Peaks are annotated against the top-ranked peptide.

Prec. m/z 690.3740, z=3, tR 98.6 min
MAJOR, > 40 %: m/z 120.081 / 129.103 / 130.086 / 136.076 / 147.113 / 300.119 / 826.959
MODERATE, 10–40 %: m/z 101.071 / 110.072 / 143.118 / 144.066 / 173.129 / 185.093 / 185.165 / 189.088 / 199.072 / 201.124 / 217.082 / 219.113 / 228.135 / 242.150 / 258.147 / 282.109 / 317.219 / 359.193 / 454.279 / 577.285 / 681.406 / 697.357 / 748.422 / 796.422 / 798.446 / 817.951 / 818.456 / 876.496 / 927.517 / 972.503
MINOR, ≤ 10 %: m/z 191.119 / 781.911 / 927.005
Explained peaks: Q immonium 101.071, H immonium 110.072, y1-18 129.103, y1-17 130.086, y1 147.113, int(TV-28) 173.129, a2 189.088, b2-18 199.072, int(TV) 201.124, b2 217.082, int(QV) 228.135, int(TVG) 258.147, b3-18 300.119, y3 317.219, int(TTVG) 359.193, y4 454.279, y6 681.406, y14(2+) 798.446, y15-18(2+) 817.951, y15-18(2+) isotope 818.456, y15(2+) 826.959, y16(2+) 876.496
Top hit: DTTVGTLSQRITN[Deamidated]QVHGLK
Certainty: strong, 90%
Other contenders: DTTVGTLSQ[Deamidated]RITNQVHGLK, very weak, 5%
Localization is not certain.
PTMs: deamidation on N13
Theoretical neutral mass: 2068.0913 Da
Explained intensity: 68%
Bond coverage: 8 of 18
Protein's organism: Homo sapiens
Observed mass: 2068.100 Da

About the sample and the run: Taxon: Homo sapiens. Proteolytic enzyme: trypsin. Method used for fragmentation: HCD.